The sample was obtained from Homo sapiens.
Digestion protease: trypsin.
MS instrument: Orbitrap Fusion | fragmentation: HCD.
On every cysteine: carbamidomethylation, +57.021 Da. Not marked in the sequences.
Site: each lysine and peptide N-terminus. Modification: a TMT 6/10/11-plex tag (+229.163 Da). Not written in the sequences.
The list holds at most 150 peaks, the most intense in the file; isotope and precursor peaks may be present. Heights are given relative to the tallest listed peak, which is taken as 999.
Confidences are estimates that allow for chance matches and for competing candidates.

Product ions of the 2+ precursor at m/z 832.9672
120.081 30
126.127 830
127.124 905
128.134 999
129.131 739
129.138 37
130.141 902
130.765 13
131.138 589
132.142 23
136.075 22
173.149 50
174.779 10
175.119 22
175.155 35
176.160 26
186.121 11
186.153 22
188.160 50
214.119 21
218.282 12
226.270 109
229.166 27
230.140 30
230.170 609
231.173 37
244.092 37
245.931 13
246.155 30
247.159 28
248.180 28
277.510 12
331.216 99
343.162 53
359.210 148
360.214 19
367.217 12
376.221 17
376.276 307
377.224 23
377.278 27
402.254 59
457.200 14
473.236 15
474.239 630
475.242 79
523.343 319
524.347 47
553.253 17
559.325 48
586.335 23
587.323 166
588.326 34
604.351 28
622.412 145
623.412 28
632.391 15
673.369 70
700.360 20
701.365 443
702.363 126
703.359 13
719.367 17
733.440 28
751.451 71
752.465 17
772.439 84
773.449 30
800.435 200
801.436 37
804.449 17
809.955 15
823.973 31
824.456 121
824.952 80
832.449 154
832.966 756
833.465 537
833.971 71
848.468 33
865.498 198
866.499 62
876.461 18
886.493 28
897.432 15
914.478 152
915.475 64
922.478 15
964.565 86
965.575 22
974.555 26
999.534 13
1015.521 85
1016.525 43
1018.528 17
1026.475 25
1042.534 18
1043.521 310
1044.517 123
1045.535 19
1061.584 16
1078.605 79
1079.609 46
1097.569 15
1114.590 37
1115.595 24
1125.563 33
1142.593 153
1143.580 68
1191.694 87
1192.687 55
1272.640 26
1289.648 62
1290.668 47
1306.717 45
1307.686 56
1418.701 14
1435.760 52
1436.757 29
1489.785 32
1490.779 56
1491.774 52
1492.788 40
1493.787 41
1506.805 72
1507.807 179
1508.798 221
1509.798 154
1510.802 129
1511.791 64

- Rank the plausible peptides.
  EDLNVNEVFK (confidence 0.99)

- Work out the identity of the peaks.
  120.081 Imm-F, 126.127 tag reporter, 127.124 tag reporter, 128.134 tag reporter, 129.131 tag reporter, 129.138 tag reporter, 130.141 tag reporter, 131.138 tag reporter, 132.142 tag reporter M+1, 186.121 internal-NV-CO, 214.119 internal-NV, 230.170 tag ion, 231.173 tag ion M+1, 244.092 internal-NE, 331.216 a1+, 343.162 internal-DLN, 359.210 b1+, 360.214 b1+ M+1, 376.276 y1+, 377.278 y1+ M+1, 457.200 internal-NVNE, 474.239 b2+, 475.242 b2+ M+1, 523.343 y2+, 524.347 y2+ M+1, 559.325 a3+, 587.323 b3+, 588.326 b3+ M+1, 622.412 y3+, 623.412 y3+ M+1, 673.369 a4+, 701.365 b4+, 702.363 b4+ M+1, 733.440 y4-H2O+, 751.451 y4+, 772.439 a5+, 773.449 a5+ M+1, 800.435 b5+, 801.436 b5+ M+1, 824.456 precursor-NH3++, 824.952 precursor-NH3++ M+1, 832.966 precursor++, 833.465 precursor++ M+1, 833.971 precursor++ M+2, 848.468 y5-NH3+, 865.498 y5+, 866.499 y5+ M+1, 914.478 b6+, 915.475 b6+ M+1, 964.565 y6+, 965.575 y6+ M+1, 1015.521 a7+, 1016.525 a7+ M+1, 1043.521 b7+, 1044.517 b7+ M+1, 1061.584 y7-NH3+, 1078.605 y7+, 1079.609 y7+ M+1, 1114.590 a8+, 1115.595 a8+ M+1, 1125.563 b8-NH3+, 1142.593 b8+, 1191.694 y8+, 1192.687 y8+ M+1, 1272.640 b9-NH3+, 1289.648 b9+, 1306.717 y9+